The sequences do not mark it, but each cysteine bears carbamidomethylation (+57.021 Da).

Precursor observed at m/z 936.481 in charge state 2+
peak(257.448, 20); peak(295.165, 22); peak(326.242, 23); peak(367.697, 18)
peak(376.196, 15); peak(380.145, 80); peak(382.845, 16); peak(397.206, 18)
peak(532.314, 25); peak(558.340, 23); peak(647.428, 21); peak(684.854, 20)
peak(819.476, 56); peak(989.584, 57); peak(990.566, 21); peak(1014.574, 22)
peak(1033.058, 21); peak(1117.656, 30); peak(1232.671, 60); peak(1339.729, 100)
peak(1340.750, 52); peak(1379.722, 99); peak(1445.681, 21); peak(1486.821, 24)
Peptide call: SEYIFDQGLGDLFVIR (good)
Elemental formula: C87H130N20O26; Explained intensity: 32%; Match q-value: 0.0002; Source protein: Carbonic anhydrase (MXAN_0617, Q1DEN8); Protein positions: 64-79; Cleavage: one end was not made by the enzyme; Order not shown by the fragments: S1-Y3, I4-F5, D6-Q7, G8-L9, G10-D11, L12-R16
Labelled peaks:
  380.15 b3
  647.43 y5
  819.48 y7
  989.58 y9
  1232.67 y11

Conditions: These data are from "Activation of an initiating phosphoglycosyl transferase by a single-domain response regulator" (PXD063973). Material from Myxococcus xanthus DK 1622 was analysed. Recorded for this sample: strain: DK1622 background; material: cells. The protease here was trypsin. Which instrument and fragmentation? Orbitrap Exploris 480 and HCD.